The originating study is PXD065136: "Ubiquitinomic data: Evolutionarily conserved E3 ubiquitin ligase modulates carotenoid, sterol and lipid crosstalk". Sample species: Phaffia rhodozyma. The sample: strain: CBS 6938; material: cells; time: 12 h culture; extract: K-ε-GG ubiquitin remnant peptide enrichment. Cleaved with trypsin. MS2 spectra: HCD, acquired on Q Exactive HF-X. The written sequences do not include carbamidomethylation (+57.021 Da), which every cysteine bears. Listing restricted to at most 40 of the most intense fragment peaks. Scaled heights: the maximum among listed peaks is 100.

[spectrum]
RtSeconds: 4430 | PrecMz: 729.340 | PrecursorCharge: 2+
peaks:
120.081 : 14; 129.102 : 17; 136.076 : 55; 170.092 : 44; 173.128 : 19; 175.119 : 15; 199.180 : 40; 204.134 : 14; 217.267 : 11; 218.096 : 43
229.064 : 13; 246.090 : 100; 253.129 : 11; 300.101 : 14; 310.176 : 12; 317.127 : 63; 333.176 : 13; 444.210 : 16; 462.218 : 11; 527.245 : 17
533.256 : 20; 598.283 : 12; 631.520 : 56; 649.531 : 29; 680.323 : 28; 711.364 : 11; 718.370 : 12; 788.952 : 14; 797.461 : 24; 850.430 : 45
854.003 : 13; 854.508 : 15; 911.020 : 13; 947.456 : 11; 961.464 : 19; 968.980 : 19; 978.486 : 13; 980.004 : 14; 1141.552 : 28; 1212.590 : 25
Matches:
#1 NMAYQGIFAEEGK (99%)
Mods: none | Molecular formula: C64H96N16O21S | Theoretical neutral mass: 1456.6657 Da | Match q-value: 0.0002 | From protein: leucine--tRNA ligase (A0A0F7SJW3) | Residues: 372-384 | Measured neutral mass: 1456.665 Da
Peak assignments: 246.090 (b2); 317.127 (b3); 136.076 (Imm-Y); 850.430 (y8); 218.096 (a2); 1141.552 (y10); 680.323 (y6); 1212.590 (y11); 533.256 (y5); 961.464 (y9-NH3); 129.102 (y1-H2O); 444.210 (y4-H2O); 204.134 (y2); 120.081 (Imm-F); 300.101 (b3-NH3); 978.486 (y9); 333.176 (y3); 229.064 (b2-NH3); 598.283 (y11-NH3++); 462.218 (y4)